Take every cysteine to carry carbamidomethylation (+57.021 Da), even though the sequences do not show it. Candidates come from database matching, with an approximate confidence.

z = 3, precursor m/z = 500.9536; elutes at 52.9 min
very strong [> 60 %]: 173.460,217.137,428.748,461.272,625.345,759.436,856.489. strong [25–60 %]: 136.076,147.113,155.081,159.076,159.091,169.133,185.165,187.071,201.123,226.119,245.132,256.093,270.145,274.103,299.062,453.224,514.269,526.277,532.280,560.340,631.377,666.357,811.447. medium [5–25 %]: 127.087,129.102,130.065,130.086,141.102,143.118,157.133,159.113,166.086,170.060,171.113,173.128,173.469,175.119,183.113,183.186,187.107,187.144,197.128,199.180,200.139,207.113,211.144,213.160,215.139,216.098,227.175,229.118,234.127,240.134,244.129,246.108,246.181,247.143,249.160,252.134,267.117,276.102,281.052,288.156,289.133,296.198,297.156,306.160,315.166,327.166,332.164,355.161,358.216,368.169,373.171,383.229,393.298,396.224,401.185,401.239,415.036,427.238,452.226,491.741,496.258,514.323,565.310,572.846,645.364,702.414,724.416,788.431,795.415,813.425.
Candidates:
1) IMLSSLPGAAVSQVK 99%
PTMs: none
Chemical formula: C66H117N17O20S
Matched intensity: 39%
Measured neutral mass: 1499.839 Da
Order not fixed by the main ion series: I1-M2, S12-Q13
What each peak is: {"129.102": "y1-18", "130.086": "y1-17", "147.113": "y1", "217.137": "a2", "226.119": "int. PGA", "245.132": "b2", "246.181": "y2", "270.145": "int. LSS-18", "288.156": "int. LSS", "297.156": "int. PGAA", "315.166": "int. VSQ", "332.164": "int. MLS", "358.216": "b3", "396.224": "int. PGAAV", "401.239": "int. LSSL", "427.238": "b4-18", "428.748": "y9^2+", "461.272": "y4", "514.269": "b5-18", "532.280": "b5", "560.340": "y5", "631.377": "y6", "645.364": "b6", "702.414": "y7", "759.436": "y8", "856.489": "y9"}

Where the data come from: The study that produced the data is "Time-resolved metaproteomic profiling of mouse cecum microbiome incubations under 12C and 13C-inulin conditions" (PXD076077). Protease used: trypsin. The spectra come from Orbitrap Fusion, and fragmentation was by HCD.